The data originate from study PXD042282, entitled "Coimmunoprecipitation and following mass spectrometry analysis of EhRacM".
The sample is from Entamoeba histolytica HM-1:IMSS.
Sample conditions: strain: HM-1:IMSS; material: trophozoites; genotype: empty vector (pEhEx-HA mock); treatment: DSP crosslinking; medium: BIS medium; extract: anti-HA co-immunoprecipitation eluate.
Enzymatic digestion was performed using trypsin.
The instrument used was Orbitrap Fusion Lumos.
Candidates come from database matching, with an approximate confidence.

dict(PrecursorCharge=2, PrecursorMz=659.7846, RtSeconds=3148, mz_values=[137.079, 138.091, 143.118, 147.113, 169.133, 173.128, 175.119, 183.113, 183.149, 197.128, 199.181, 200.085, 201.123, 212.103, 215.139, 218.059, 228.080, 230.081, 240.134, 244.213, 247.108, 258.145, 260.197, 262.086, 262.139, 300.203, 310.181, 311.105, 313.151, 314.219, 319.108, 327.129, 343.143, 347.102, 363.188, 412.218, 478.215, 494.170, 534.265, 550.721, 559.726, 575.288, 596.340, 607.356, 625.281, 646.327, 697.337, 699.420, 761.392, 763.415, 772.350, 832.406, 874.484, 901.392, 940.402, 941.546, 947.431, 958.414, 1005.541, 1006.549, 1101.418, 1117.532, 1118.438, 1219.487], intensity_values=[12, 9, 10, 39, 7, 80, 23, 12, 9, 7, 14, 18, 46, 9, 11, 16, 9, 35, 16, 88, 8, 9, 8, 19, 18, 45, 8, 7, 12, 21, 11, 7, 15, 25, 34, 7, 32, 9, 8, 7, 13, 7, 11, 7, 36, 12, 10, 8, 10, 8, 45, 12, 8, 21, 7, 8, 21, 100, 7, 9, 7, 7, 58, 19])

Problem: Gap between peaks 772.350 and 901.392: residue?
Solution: For a gap of 129.042, the match is glutamate (E), with residue mass 129.043.

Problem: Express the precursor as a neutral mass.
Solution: 1317.555 Da, the result of (m/z minus 1.00728) times 2.

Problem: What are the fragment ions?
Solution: 147.113 -> y1+ +K | 262.139 -> y2+ +D | 363.188 -> y3+ +T | 478.215 -> y4+ +D | 625.281 -> y5+ +F | 772.350 -> y6+ +F | 901.392 -> y7+ +E | 958.414 -> y8+ +G | 1118.438 -> y9+ +C(cam) | 559.726 -> y9++ | 1219.487 -> y10+ +T | 201.123 -> b2+ +VT | 940.402 -> y8-H2O+ | 1101.418 -> y9-NH3+ | 550.721 -> y9-H2O++ | 183.113 -> b2-H2O+ | 343.143 -> b3-H2O+ | 173.128 -> a2+ | 218.059 -> internal-C(cam)G | 262.086 -> internal-TC(cam) | 319.108 -> internal-TC(cam)G | 347.102 -> internal-C(cam)GE | 494.170 -> internal-C(cam)GEF

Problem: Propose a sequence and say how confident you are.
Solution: VTC(cam)GEFFDTDK
Probability: 0.99
Could also be: none

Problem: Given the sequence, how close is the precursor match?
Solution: The m/z calculates to 659.7846, so the error is -0.1 ppm.